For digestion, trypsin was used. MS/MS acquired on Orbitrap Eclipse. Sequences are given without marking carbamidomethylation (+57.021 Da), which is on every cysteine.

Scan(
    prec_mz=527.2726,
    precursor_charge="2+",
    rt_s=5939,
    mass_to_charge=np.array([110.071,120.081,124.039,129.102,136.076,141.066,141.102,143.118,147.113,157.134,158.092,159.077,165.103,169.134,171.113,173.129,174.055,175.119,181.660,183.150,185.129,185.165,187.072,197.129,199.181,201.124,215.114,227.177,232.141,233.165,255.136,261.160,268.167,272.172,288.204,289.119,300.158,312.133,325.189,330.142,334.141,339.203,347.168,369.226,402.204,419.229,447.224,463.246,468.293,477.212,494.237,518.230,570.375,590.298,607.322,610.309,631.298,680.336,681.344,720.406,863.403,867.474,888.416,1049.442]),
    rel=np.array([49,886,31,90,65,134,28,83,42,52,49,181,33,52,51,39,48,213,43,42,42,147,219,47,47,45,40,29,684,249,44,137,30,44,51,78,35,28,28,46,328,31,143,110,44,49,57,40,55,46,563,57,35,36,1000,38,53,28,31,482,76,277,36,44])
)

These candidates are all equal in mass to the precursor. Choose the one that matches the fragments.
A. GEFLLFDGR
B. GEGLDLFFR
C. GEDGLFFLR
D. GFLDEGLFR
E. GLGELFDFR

Answer: A

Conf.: high, 99%
Annotation:
120.081 F immonium
158.092 y(1)-NH3
159.077 a(2)
175.119 y(1)
187.072 b(2)
199.181 int LL-CO
215.114 y(2)-NH3
227.177 int LL
232.141 y(2)
233.165 int FL-CO
261.160 int FL
330.142 y(3)-NH3
334.141 b(3)
347.168 y(3)
419.229 a(4)
447.224 b(4)
477.212 y(4)-NH3
494.237 y(4)
590.298 y(5)-NH3
607.322 y(5)
720.406 y(6)
867.474 y(7)